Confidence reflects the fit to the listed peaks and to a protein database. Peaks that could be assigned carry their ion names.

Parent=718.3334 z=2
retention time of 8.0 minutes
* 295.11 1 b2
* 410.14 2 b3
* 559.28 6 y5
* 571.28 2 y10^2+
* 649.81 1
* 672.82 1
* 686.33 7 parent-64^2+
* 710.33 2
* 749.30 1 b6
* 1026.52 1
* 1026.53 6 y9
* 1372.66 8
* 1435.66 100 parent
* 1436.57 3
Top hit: M(ox)FDPNQKPDTAR (confidence 0.90)
Mods: oxidation on M1; Calculated monoisotopic mass: 1434.6562 Da; Precursor mass error: -2.7 ppm; Protein: Glutamate decarboxylase (Amuc_0372, B2UN99); Organism: Akkermansia muciniphila; Observed mass: 1434.652 Da; Stretches of unproven order: M1-F2, P4-Q6, P8-R12

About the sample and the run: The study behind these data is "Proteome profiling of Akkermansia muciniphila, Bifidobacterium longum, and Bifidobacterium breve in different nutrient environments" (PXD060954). The sample was taken from Akkermansia muciniphila ATCC BAA-835. Experimental condition: strain: ATCC BAA-835; treatment: monoculture; medium: BHI base medium; material: cell pellet; time: 24 h. Enzyme used for proteolysis: trypsin. The spectra were recorded on timsTOF Pro.